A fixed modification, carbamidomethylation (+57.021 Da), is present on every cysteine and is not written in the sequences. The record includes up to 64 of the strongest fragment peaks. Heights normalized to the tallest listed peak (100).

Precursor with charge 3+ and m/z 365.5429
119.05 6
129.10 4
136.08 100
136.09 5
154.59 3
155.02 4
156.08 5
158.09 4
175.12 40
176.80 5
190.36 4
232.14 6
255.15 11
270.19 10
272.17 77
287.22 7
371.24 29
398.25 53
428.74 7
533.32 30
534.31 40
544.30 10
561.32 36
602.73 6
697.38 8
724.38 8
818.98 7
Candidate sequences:
* RLQYYVPR - 0.99
Modifications: none
Elemental formula: C51H79N15O12
Precursor mass error: +3.3 ppm
Intensity explained: 87%
Backbone bonds with an ion: 6 of 7
Protein match: Ubiquitin carboxyl-terminal hydrolase 9X (USP9X, Q93008)
Residues the ladder does not order: R1-L2
Peak assignments: 136.08: imm(Y) | 158.09: y1-NH3+ | 175.12: y1+ | 255.15: y2-NH3+ | 270.19: b2+ | 272.17: y2+ | 371.24: y3+ | 398.25: b3+ | 533.32: a4+ | 534.31: y4+ | 544.30: b4-NH3+ | 561.32: b4+ | 697.38: y5+ | 724.38: b5+

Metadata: Sample source (organism): Homo sapiens. The fragments were produced by HCD.